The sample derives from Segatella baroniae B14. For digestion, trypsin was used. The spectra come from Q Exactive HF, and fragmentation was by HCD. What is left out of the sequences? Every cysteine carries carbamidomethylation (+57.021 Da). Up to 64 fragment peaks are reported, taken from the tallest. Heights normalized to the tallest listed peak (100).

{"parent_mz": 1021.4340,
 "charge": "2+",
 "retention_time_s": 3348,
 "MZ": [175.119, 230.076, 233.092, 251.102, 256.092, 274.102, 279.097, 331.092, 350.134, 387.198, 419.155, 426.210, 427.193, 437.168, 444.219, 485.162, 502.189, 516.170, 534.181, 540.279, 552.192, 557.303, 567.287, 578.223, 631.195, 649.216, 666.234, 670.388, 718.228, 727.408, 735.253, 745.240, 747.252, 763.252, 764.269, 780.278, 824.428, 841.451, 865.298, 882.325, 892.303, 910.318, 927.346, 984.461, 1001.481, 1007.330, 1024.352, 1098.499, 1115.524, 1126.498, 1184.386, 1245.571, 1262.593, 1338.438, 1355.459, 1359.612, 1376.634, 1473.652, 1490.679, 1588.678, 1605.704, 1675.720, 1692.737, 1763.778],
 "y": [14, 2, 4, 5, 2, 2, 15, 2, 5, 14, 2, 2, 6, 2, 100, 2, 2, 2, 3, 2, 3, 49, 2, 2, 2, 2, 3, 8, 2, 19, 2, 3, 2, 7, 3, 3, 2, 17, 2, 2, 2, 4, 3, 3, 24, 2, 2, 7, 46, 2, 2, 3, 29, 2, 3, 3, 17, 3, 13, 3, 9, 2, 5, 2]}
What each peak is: y(1) = 175.119 | internal-DN = 230.076 | a(2) = 251.102 | internal-DAS-H2O = 256.092 | internal-DAS = 274.102 | b(2) = 279.097 | b(3) = 350.134 | y(3) = 387.198 | b(4)-H2O = 419.155 | y(4)-H2O = 426.210 | y(4)-NH3 = 427.193 | b(4) = 437.168 | y(4) = 444.219 | b(5)-H2O = 534.181 | y(5)-NH3 = 540.279 | b(5) = 552.192 | y(5) = 557.303 | b(6) = 666.234 | y(6) = 670.388 | y(7) = 727.408 | b(7)-NH3 = 763.252 | b(7) = 780.278 | y(8)-NH3 = 824.428 | y(8) = 841.451 | b(8)-NH3 = 910.318 | b(8) = 927.346 | y(9)-NH3 = 984.461 | y(9) = 1001.481 | y(10)-NH3 = 1098.499 | y(10) = 1115.524 | b(10)-NH3 = 1184.386 | y(11)-NH3 = 1245.571 | y(11) = 1262.593 | b(12)-NH3 = 1355.459 | y(12)-NH3 = 1359.612 | y(12) = 1376.634 | y(13)-NH3 = 1473.652 | y(13) = 1490.679 | y(14)-NH3 = 1588.678 | y(14) = 1605.704 | y(15)-NH3 = 1675.720 | y(15) = 1692.737 | y(16) = 1763.778
Possible identities:
  YDASDNNFNCNGIIGPDR (99%)
Theoretical neutral mass: 2040.8596 Da | Error: -3.0 ppm | Bond coverage: 15 of 17 | Observed mass: 2040.853 Da | Stretches of unproven order: Y1-D2, P16-D17